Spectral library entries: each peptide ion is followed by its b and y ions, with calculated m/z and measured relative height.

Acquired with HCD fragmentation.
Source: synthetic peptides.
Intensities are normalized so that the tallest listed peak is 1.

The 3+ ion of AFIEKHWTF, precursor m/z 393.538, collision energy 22
166.086 0.16 [y1]
219.113 0.09 [b2]
267.134 0.07 [y2]
359.687 0.02 [y5++]
424.208 0.07 [y6++]
453.213 0.02 [y3]
480.751 1.00 [y7++]
507.264 0.01 [b8++]
554.285 0.56 [y8++]
590.272 0.03 [y4]
718.367 0.09 [y5]
847.410 0.15 [y6]
960.494 0.01 [y7]

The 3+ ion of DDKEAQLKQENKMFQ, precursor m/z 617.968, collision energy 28
147.076 1.00 [y1]
231.061 0.05 [b2]
294.145 0.29 [y2]
344.151 0.02 [b6++]
359.156 0.05 [b3]
425.185 0.03 [y3]
462.716 0.03 [y7++]
488.199 0.10 [b4]
526.763 0.08 [y8++]
528.770 0.06 [b9++]
553.280 0.10 [y4]
559.236 0.06 [b5]
583.305 0.08 [y9++]
593.291 0.02 [b10++]
647.335 0.06 [y10++]
650.312 0.07 [b11++]
667.323 0.08 [y5]
682.853 0.16 [y11++]
687.294 0.09 [b6]
714.360 0.13 [b12++]
747.375 0.31 [y12++]
779.880 0.19 [b13++]
796.366 0.10 [y6]
800.378 0.15 [b7]
811.422 0.11 [y13++]
853.414 0.23 [b14++]
924.424 0.14 [y7]
928.473 0.04 [b8]
1052.519 0.03 [y8]

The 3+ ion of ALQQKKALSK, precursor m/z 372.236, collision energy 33
147.113 0.99 [y1]
185.128 0.27 [b2]
234.145 1.00 [y2]
337.732 0.04 [y6++]
347.229 0.32 [y3]
349.221 0.04 [b6++]
418.266 0.50 [y4]
465.790 0.08 [y8++]
522.332 0.18 [y9++]
546.361 0.42 [y5]
674.456 0.36 [y6]
697.436 0.08 [b6]
768.473 0.04 [b7]
802.515 0.13 [y7]

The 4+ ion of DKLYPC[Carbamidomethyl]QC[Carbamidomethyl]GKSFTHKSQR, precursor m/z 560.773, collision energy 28
175.119 0.04 [y1]
244.129 0.11 [b2]
259.656 0.02 [y4++]
328.185 0.03 [y5++]
357.213 0.09 [b3]
390.210 0.07 [y3]
495.759 0.02 [y8++]
520.277 0.12 [b4]
541.921 0.05 [y13+++]
574.272 1.00 [y14+++]
574.929 0.39 [b14+++]
588.318 0.07 [y10++]
617.329 0.01 [b5]
617.627 0.03 [b15+++]
628.626 0.60 [y15+++]
655.363 0.02 [y5]
666.321 0.17 [y16+++]
668.333 0.08 [y11++]
732.362 0.04 [y12++]
812.378 0.06 [y13++]
860.904 0.19 [y14++]
861.890 0.07 [b14++]

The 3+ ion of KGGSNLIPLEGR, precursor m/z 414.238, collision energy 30
175.119 0.04 [y1]
232.140 0.11 [y2]
286.164 0.14 [y5++]
361.183 0.07 [y3]
444.220 0.15 [b5]
474.267 0.09 [y4]
557.304 0.54 [b6]
571.320 1.00 [y5]
670.388 0.04 [b7]

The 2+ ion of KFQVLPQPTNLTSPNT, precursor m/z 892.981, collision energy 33
234.108 0.17 [y2]
276.171 0.03 [b2]
331.161 1.00 [y3]
404.229 0.06 [b3]
418.193 0.22 [y4]
503.298 0.14 [b4]
519.241 0.01 [y5]
616.382 0.39 [b5]
632.325 0.02 [y6]
633.864 0.04 [b11++]
713.434 0.03 [b6]
841.493 0.23 [b7]
944.468 0.07 [y9]
1039.594 0.03 [b9]
1153.636 0.04 [b10]
1169.580 0.05 [y11]
1266.720 0.03 [b11]
1282.664 0.01 [y12]
1367.768 0.02 [b12]
1454.800 0.04 [b13]

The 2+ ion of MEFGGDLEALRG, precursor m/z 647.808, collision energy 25
232.140 0.07 [y2]
261.090 0.66 [b2]
345.224 0.05 [y3]
408.159 0.12 [b3]
416.262 0.10 [y4]
465.180 0.03 [b4]
517.767 0.38 [y10++]
545.304 0.17 [y5]
582.288 0.05 [y11++]
610.292 0.03 [b11++]
637.229 0.03 [b6]
658.388 0.15 [y6]
773.415 0.07 [y7]
830.437 0.19 [y8]
887.458 0.58 [y9]
1034.526 1.00 [y10]
1163.569 0.09 [y11]

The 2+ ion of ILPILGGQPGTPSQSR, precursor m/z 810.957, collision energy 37
175.119 0.06 [y1]
227.175 0.17 [b2]
262.151 0.03 [y2]
324.228 0.36 [b3]
390.210 0.02 [y3]
415.212 0.03 [y8++]
437.312 0.08 [b4]
477.242 0.01 [y4]
550.396 0.01 [b5]
574.294 0.28 [y5]
675.342 0.03 [y6]
697.873 0.02 [y14++]
732.363 0.07 [y7]
829.416 1.00 [y8]
957.475 0.06 [y9]
1014.496 0.18 [y10]
1071.518 0.62 [y11]
1184.602 0.40 [y12]
1297.686 0.06 [y13]
1394.739 0.11 [y14]

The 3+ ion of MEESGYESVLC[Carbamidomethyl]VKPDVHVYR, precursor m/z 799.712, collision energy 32
175.119 0.14 [y1]
261.090 0.75 [b2]
338.182 0.06 [y2]
390.133 0.17 [b3]
437.251 0.03 [y3]
507.280 0.04 [y8++]
574.310 0.06 [y4]
636.830 0.22 [y10++]
673.378 0.39 [y5]
693.372 0.28 [y11++]
742.906 0.12 [y12++]
786.422 0.27 [y13++]
788.405 0.04 [y6]
850.943 0.23 [y14++]
885.458 1.00 [y7]
932.475 0.13 [y15++]
960.985 0.26 [y16++]
1004.501 0.50 [y17++]
1013.553 0.49 [y8]
1069.023 0.30 [y18++]
1133.544 0.06 [y19++]
1272.652 0.36 [y10]
1385.736 0.30 [y11]

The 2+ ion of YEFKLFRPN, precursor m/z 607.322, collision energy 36
133.061 0.05 [y1]
230.114 0.19 [y2]
293.113 0.48 [b2]
386.215 0.09 [y3]
387.735 0.08 [y6++]
461.269 0.06 [y7++]
533.283 0.41 [y4]
646.367 1.00 [y5]
681.361 0.05 [b5]
774.462 0.44 [y6]
921.531 0.44 [y7]
1050.573 0.07 [y8]

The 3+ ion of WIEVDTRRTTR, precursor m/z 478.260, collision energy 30
175.119 0.11 [y1]
267.161 0.02 [y4++]
300.171 0.10 [b2]
377.214 0.02 [y3]
395.736 0.52 [y6++]
429.213 0.04 [b3]
453.249 0.06 [y7++]
502.783 0.19 [y8++]
528.282 0.03 [b4]
528.783 0.02 [b8++]
533.315 0.01 [y4]
567.305 1.00 [y9++]
623.847 0.65 [y10++]
629.831 0.02 [b10++]

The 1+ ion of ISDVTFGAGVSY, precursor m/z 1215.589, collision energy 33
182.081 0.07 [y1]
201.123 0.24 [b2]
269.113 0.46 [y2]
316.150 1.00 [b3]
368.182 0.08 [y3]
415.219 0.23 [b4]
425.203 0.05 [y4]
496.240 0.05 [y5]
516.266 0.27 [b5]
553.262 0.07 [y6]
663.335 0.12 [b6]
700.330 0.13 [y7]
720.356 0.11 [b7]
791.393 0.09 [b8]
848.415 0.18 [b9]
947.483 0.06 [b10]

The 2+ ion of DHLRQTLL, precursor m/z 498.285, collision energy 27
132.102 0.13 [y1]
245.186 0.13 [y2]
253.093 0.45 [b2]
325.672 0.06 [b5++]
366.177 0.13 [b3]
376.196 1.00 [b6++]
432.738 0.90 [b7++]
440.772 0.26 [y7++]
522.278 0.06 [b4]
630.393 0.23 [y5]
650.337 0.06 [b5]
743.477 0.48 [y6]
751.385 0.35 [b6]
864.469 0.19 [b7]